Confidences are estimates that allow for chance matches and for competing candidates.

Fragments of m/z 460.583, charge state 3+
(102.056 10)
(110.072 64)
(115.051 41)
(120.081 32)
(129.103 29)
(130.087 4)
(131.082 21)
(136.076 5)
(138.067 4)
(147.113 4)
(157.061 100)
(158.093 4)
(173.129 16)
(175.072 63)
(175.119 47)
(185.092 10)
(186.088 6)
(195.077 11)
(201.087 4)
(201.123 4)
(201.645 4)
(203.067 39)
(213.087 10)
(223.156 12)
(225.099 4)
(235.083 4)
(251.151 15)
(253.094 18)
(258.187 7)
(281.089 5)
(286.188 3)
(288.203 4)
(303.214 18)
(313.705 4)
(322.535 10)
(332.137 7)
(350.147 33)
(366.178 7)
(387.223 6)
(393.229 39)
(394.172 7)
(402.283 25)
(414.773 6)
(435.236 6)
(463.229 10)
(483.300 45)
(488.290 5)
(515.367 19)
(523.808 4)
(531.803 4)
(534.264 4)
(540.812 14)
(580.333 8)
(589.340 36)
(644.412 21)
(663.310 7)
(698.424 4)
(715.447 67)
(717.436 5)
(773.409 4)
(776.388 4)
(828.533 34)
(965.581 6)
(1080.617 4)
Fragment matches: {"y1": 175.119, "y2": 303.214, "y3": 402.283, "y3 2+": 201.645, "y4": 515.367, "y4 2+": 258.187, "y5": 644.412, "y6": 715.447, "y7": 828.533, "y7 2+": 414.773, "y8": 965.581, "y8 2+": 483.300, "y9": 1080.617, "y9 2+": 540.812, "y10 2+": 589.340, "y10 3+": 393.229, "b2": 203.067, "y1-NH3": 158.093, "y2-NH3": 286.188, "y5-H2O 2+": 313.705, "y6-NH3": 698.424, "y9-H2O 2+": 531.803, "y10-H2O 2+": 580.333, "a2": 175.072, "int DP-CO": 185.092, "int AE": 201.087, "int DP": 213.087, "int HL-CO": 223.156, "int DH-CO": 225.099, "int HL": 251.151, "int DH": 253.094, "int PDH": 350.147, "int DHL": 366.178, "int PDHL": 463.229, "int PDHLA": 534.264, "int PDHLAE": 663.310, "imm(E)": 102.056, "imm(H)": 110.072}
Candidate sequences:
#1 SDPDHLAELVKR - confident
Calculated mass: 1378.7205 Da
Share of listed intensity explained: 68%
Backbone bonds with an ion: 10 of 11
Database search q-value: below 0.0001
Protein match: Unconventional myosin-VI (MYO6, Q9UM54)
Position in protein: 772-783
Measured neutral mass: 1378.727 Da

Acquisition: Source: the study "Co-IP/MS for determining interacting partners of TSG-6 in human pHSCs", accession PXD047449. Source organism: Homo sapiens. Proteins were cut into peptides with trypsin. Fragmentation by HCD; spectra measured on Orbitrap Fusion.